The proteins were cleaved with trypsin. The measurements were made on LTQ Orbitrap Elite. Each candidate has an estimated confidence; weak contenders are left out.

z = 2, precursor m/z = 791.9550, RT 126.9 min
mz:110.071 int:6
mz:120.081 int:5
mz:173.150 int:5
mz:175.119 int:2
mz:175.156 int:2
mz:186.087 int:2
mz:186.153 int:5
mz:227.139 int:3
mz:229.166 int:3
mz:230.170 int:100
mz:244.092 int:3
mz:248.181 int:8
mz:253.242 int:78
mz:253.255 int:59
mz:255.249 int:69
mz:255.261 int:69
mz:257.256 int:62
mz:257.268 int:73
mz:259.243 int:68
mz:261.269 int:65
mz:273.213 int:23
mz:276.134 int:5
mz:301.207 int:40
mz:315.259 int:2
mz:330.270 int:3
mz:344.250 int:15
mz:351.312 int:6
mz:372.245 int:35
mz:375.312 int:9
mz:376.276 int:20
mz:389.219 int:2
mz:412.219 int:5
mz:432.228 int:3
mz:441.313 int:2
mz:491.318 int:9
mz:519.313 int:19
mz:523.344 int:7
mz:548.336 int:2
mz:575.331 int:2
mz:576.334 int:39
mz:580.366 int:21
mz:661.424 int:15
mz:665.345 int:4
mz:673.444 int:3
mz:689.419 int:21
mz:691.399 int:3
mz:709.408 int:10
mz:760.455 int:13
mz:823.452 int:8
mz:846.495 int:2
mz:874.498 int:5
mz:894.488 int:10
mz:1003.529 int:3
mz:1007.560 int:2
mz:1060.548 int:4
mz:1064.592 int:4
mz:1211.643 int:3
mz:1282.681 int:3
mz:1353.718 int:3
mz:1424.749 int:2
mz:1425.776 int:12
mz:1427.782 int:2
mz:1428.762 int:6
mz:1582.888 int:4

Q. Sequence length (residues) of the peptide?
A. It contains 11 residues.

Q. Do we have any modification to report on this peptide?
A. Yes; a TMT 6/10/11-plex tag on the N-terminus and a TMT 6/10/11-plex tag on K11.

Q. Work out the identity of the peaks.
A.
120.081,Imm-F
230.170,whole tag
273.213,a1
276.134,AFG internal
301.207,b1
344.250,a2
372.245,b2
376.276,y1
389.219,AFGL internal
491.318,a3
519.313,b3
523.344,y2
548.336,a4
576.334,b4
580.366,y3
661.424,a5
689.419,b5
691.399,y4-H2O
709.408,y4
760.455,b6
823.452,y5
874.498,b7
894.488,y6
1064.592,y8
1582.888,precursor

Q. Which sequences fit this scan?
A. (tmt)-AAFGLANEGFK(tmt), confident, 99%